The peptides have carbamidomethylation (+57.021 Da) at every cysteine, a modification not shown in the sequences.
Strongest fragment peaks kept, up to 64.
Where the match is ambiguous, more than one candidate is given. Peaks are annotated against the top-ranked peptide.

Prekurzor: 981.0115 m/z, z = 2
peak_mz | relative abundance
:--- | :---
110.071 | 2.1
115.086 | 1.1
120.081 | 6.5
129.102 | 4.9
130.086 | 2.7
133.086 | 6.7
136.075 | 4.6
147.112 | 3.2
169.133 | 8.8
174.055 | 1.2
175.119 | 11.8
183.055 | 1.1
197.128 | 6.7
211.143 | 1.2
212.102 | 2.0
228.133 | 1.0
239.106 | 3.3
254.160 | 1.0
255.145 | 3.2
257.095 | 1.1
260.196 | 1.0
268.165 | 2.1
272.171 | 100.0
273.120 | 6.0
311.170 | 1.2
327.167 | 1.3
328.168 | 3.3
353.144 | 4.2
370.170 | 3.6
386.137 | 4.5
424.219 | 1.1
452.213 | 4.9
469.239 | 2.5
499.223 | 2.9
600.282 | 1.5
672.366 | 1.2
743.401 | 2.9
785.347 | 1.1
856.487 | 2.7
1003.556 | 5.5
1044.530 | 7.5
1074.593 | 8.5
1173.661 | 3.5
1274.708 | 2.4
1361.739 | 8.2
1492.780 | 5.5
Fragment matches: {"y(1)": 175.119, "y(2)": 272.171, "y(6)": 672.366, "y(7)": 743.401, "y(8)": 856.487, "y(9)": 1003.556, "y(10)": 1074.593, "y(11)": 1173.661, "y(12)": 1274.708, "y(13)": 1361.739, "y(14)": 1492.780, "b(3)": 273.120, "b(4)": 370.170, "b(5)": 469.239, "b(6)": 600.282, "y(2)-H2O": 254.160, "y(2)-NH3": 255.145, "b(4)-NH3": 353.144, "b(5)-NH3": 452.213, "PV-CO internal": 169.133, "PV internal": 197.128, "NP internal": 212.102, "NPV internal": 311.170, "PVM internal": 328.168, "imm. F": 120.081}
Hits:
1. TGNPVMSTVAFLASVVDPR	confident, 99%
Modifications: none | Formula: C86H141N23O27S | Share of listed intensity explained: 79% | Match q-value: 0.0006 | Observed mass: 1960.008 Da

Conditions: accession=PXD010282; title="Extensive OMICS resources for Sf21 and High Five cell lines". Species in the dataset: Spodoptera frugiperda and Trichoplusia ni. Sample conditions: strain: Sf21; material: cells; extract: tryptic peptides, high pH reversed-phase prefractionated; method: MaxQuant Andromeda peak list, HCD FTMS. Protein digestion was performed with trypsin. Fragment m/z values are singly charged equivalents where a charge could be assigned, and as recorded otherwise.